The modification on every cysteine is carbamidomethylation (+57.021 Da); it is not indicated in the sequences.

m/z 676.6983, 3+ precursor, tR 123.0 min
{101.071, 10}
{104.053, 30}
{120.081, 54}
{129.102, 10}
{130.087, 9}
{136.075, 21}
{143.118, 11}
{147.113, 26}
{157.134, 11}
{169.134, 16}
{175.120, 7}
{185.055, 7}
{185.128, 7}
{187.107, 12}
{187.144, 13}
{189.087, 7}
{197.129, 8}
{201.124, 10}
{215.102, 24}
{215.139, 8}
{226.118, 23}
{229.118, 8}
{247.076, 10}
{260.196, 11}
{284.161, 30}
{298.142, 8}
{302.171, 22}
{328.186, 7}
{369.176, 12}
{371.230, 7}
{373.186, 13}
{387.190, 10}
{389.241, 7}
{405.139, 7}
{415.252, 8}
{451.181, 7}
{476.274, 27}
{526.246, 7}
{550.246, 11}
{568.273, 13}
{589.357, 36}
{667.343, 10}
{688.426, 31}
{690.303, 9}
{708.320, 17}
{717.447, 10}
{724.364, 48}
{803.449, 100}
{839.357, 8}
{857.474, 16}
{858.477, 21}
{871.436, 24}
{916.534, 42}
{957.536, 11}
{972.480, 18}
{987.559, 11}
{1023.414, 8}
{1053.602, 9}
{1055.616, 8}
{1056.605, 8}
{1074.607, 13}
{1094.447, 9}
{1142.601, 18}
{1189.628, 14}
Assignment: STILPQFVGLTFGVYNGSK
ID confidence: secure
Close rivals: none
Calculated mass: 2027.0728 Da; Error: +0.1 ppm; Share of listed intensity explained: 34%; Backbone bonds with an ion: 10 of 18; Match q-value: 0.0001
Annotation: imm F (120.081); y7 (724.364); b3-H2O (284.161); y1 (147.113); y8 (871.436); b3 (302.171); imm Y (136.075); y11 (1142.601); y9 (972.480); int(PQF) (373.186); y5 (568.273); y1-H2O (129.102); imm Q (101.071); y6 (667.343); y1-NH3 (130.087); b4 (415.252); b10 (1056.605); b2 (189.087); int(VGLT) (371.230)

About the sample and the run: Proteins were digested with trypsin. Acquisition: HCD on Orbitrap Exploris 480.